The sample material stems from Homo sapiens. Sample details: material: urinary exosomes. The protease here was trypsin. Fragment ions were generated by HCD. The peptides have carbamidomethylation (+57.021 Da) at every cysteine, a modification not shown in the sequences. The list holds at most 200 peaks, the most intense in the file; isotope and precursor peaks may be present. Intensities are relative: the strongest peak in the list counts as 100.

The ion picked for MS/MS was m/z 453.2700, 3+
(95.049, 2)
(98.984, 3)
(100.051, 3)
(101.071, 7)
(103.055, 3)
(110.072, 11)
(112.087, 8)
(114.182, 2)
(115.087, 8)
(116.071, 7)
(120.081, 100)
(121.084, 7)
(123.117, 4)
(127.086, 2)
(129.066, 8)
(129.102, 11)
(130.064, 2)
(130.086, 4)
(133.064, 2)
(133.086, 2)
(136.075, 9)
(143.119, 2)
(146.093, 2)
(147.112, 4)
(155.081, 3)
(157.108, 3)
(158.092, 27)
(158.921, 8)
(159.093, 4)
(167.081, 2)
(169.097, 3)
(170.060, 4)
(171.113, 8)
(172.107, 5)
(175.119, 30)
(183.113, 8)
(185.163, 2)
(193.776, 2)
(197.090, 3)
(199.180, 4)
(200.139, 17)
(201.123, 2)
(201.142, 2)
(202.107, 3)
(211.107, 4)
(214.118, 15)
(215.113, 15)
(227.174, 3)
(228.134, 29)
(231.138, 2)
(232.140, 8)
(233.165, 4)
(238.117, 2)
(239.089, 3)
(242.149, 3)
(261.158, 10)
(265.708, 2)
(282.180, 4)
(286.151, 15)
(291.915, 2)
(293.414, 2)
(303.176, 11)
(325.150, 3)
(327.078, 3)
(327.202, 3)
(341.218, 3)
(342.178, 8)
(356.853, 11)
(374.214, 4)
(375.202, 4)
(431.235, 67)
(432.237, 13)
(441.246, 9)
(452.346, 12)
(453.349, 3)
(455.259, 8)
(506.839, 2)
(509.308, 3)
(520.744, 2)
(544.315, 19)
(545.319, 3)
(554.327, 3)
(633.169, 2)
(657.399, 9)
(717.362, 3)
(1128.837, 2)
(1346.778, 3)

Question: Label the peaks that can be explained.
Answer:
m/z 175.119: y1 +R
m/z 232.140: y2 +G
m/z 303.176: y3 +A
m/z 374.214: y4 +A
m/z 431.235: y5 +G
m/z 544.315: y6 +L
m/z 657.399: y7 +L
m/z 214.118: b2 +VN
m/z 327.202: b3 +L
m/z 441.246: b4 +N
m/z 554.327: b5 +I
m/z 157.108: y1-H2O
m/z 158.092: y1-NH3
m/z 215.113: y2-NH3
m/z 286.151: y3-NH3
m/z 197.090: b2-NH3
m/z 101.071: int GA-CO
m/z 129.066: int GA
m/z 143.119: int LG-CO
m/z 171.113: int LG
m/z 199.180: int LL-CO
m/z 200.139: int NL-CO
m/z 227.174: int LL
m/z 228.134: int NL
m/z 233.165: int IF-CO
m/z 242.149: int LGA
m/z 261.158: int IF
m/z 341.218: int LNI
m/z 342.178: int NLN
m/z 375.202: int NIF
m/z 455.259: int NLNI
m/z 112.087: imm(R-NH3)
m/z 120.081: imm(F)
m/z 121.084: imm(F) isotope
m/z 201.142: int NL-CO isotope
m/z 432.237: y5 isotope
m/z 545.319: y6 isotope

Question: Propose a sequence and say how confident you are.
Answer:
#1 VNLNIFLLGAAGR: confident